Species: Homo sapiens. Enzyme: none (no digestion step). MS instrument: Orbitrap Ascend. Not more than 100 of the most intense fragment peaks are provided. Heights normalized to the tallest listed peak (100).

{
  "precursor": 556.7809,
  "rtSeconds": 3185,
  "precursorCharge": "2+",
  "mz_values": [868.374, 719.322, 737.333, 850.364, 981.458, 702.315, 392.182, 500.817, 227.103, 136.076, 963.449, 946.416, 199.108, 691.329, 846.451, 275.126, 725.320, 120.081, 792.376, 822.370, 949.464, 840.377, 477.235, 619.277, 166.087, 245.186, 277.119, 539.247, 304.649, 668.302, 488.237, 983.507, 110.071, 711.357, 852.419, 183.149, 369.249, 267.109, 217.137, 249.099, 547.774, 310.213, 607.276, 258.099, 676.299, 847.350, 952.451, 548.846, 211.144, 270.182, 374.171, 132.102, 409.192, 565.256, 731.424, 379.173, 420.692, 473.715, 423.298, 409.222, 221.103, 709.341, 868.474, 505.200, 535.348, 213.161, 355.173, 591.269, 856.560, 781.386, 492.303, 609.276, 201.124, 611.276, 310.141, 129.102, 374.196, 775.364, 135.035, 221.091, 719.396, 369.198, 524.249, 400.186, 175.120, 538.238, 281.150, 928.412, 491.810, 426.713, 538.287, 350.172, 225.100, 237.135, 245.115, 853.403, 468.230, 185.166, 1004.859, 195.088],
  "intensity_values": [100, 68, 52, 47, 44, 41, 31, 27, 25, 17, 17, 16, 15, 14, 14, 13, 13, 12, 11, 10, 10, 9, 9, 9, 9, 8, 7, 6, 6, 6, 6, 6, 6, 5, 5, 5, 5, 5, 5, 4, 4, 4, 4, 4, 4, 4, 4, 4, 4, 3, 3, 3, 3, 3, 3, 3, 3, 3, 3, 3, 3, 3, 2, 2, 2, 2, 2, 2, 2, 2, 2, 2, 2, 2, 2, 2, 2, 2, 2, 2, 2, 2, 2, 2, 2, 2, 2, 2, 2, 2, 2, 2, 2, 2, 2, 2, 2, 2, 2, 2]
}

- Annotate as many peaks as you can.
  y_1 +L 132.102; y_2 +L 245.186; y_6 731.424; y_7 +D 846.451; y_8 +H 983.507; b_2 +EH 267.109; b_4 +DR 538.238; b_5 +A 609.276; b_6 +Q 737.333; b_7 +M 868.374; b_8 +L 981.458; b_2-H2O 249.099; b_5-H2O 591.269; b_6-H2O 719.322; b_7-H2O 850.364; b_8-H2O 963.449; a_6 709.341; a_7 840.377; precursor-H2O++ 547.774; HDR internal 409.192; immonium H 110.071

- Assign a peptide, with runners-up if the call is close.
  EHDRAQMLL 99%
Probably co-isolated: HHVNMTPEF, charge 2, m/z 556.25; its peaks: y_1 166.087; b_2 275.126; b_3 374.196; y_3 392.182; b_4 488.237; b_5 619.277; b_8 946.416